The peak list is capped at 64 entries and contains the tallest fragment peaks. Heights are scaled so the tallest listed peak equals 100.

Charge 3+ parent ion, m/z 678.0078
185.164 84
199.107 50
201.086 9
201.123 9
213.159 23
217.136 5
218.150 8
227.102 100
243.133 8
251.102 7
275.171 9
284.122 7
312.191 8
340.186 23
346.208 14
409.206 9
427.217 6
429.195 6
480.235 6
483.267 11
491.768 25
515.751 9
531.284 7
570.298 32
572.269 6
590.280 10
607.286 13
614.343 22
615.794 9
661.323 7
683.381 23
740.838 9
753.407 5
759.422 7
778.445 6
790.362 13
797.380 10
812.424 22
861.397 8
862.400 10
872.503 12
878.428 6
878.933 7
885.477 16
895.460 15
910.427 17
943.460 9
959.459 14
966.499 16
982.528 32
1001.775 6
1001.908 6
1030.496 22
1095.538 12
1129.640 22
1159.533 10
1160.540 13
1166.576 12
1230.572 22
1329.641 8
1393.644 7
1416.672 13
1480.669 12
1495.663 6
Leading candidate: VIPEISYAEAM[+15.9949]ELSHAGAK (confidence 0.99)
Modifications: oxidation on M11 | Molecular formula: C89H142N22O30S | Theoretical neutral mass: 2030.9983 Da | Source protein: Aspartokinase/homoserine dehydrogenase (CT2030, Q8KAX1) | Residues: 242-260 | Species: Chlorobaculum tepidum | Measured neutral mass: 2031.002 Da
Peaks accounted for: 227.102 [internal-PE], 185.164 [a2+], 199.107 [internal-PE-CO], 570.298 [y6+], 340.186 [internal-IPE], 213.159 [b2+], 683.381 [y7+], 812.424 [y8+], 1030.496 [y10+], 1230.572 [y12+], 910.427 [y17++], 966.499 [y10-CH4SO+], 895.460 [y9-CH4SO+], 959.459 [y9+], 346.208 [y4+], 607.286 [y17+++], 1416.672 [y14-CH4SO+], 1160.540 [y11+ M+1], 1166.576 [y12-CH4SO+], 1095.538 [y11-CH4SO+], 1480.669 [y14+], 483.267 [y5+], 797.380 [y15++], 590.280 [internal-PEISY], 1159.533 [y11+], 275.171 [y3+], 943.460 [b18++], 515.751 [y10++], 201.086 [internal-AE], 201.123 [y2-NH3+], 615.794 [y12++], 740.838 [y14++], 1329.641 [y13-CH4SO+], 218.150 [y2+], 243.133 [internal-EI], 878.933 [y17-CH4SO++ M+1], 251.102 [internal-SY], 1393.644 [y13+], 480.235 [y9++], 427.217 [internal-PEIS], 878.428 [y17-CH4SO++]

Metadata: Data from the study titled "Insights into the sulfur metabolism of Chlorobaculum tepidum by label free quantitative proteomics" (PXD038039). In terms of species, the sample is from Chlorobaculum tepidum TLS. Sample conditions: material: whole cell lysate; time: 40 hours post incubation. The proteins were cleaved with trypsin. Fragmentation = HCD.